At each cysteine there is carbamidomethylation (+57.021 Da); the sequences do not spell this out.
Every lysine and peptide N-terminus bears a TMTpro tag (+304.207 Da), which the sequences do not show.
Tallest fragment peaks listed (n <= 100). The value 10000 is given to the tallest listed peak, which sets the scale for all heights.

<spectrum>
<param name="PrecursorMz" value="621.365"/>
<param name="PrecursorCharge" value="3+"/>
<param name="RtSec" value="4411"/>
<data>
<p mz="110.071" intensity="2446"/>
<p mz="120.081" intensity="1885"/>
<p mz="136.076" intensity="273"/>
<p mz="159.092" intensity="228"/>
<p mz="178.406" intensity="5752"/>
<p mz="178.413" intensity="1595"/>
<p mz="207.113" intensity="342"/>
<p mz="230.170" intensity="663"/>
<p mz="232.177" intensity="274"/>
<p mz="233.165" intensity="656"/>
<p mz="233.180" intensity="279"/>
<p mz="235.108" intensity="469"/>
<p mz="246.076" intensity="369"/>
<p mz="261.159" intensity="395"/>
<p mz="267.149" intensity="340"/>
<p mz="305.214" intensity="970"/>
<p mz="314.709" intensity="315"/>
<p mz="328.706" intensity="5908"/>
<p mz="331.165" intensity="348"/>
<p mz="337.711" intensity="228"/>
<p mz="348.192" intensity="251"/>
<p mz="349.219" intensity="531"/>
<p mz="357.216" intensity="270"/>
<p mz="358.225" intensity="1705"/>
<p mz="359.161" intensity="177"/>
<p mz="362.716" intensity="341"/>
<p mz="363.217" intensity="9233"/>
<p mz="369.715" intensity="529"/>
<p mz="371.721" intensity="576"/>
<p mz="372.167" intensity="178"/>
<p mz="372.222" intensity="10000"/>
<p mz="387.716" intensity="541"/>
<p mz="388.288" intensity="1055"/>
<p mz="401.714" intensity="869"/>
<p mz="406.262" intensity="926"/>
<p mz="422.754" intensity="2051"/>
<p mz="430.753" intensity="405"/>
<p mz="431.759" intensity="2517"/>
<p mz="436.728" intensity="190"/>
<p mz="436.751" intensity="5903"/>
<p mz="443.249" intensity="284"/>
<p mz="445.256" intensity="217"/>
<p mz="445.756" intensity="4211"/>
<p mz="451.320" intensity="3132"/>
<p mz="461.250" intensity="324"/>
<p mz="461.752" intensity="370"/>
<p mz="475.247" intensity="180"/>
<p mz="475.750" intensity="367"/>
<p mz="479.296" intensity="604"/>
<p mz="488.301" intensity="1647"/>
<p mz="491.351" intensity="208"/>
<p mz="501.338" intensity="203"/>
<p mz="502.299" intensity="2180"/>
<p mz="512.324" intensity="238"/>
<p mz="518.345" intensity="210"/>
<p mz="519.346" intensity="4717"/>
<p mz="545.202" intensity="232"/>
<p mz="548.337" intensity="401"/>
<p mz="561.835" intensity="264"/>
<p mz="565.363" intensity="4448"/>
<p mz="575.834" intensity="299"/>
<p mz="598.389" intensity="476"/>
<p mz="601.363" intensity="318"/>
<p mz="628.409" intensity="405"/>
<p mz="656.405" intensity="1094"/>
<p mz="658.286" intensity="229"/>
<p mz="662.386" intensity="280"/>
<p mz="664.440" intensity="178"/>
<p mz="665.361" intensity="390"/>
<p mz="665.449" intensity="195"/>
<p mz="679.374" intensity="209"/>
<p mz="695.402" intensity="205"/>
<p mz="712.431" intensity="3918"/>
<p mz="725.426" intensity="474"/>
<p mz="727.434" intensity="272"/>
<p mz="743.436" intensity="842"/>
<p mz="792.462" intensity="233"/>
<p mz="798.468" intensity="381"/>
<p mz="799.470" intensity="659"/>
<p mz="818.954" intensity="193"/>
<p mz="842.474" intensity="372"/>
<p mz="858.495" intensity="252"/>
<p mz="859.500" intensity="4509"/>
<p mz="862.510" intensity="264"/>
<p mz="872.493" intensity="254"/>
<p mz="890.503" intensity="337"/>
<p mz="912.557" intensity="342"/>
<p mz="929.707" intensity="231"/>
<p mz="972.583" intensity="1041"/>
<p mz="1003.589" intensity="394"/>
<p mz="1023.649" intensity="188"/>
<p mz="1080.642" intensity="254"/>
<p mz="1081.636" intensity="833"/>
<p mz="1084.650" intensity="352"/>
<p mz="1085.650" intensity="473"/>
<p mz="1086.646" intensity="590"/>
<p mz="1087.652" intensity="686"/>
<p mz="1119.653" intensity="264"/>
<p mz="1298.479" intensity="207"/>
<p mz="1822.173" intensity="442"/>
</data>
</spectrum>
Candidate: TLHSFIFFNK, 0.99
Molecular formula: C78[13C]14H138N16[15N]4O20
Theoretical neutral mass: 1861.0747 Da
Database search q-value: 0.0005
Protein: Serine/threonine-protein phosphatase 4 regulatory subunit 3A (PPP4R3A, Q6IN85)
Protein's organism: Homo sapiens
Peptide ends: one end was not made by the enzyme
Identified fragments: imm H at 110.071, imm F at 120.081, internal-SF-CO at 207.113, internal-FI-CO at 233.165, internal-SF at 235.108, internal-FI at 261.159, intact tag at 305.214, b3(2+) at 328.706, internal-SFI at 348.192, b4-H2O(2+) at 363.217, internal-HSF at 372.167, b4(2+) at 372.222, b1 at 406.262, b5-H2O(2+) at 436.751, b5(2+) at 445.756, y1 at 451.320, a2 at 491.351, b2-H2O at 501.338, b6(2+) at 502.299, b2 at 519.346, y2-NH3 at 548.337, y2 at 565.363, b7(2+) at 575.834, a3 at 628.409, b3 at 656.405, y3-NH3 at 695.402, y3 at 712.431, b4-H2O at 725.426, b4 at 743.436, y4-NH3 at 842.474, y4 at 859.500, a5 at 862.510, b5-H2O at 872.493, b5 at 890.503, y5 at 972.583, b6 at 1003.589, y6 at 1119.653

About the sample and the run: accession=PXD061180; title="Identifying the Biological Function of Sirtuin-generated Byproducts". The material is from Homo sapiens. The sample: strain: HCT116; material: cell lysate; extract: soluble fraction after 48-58 °C heat gradient; multiplexed treatments: water control, O-acetyl-ADP-ribose, ADP-ribose, nicotinamide, NAD, AMP (1 mM each). The enzyme used for digestion was trypsin. Measured on Orbitrap Fusion Lumos (HCD).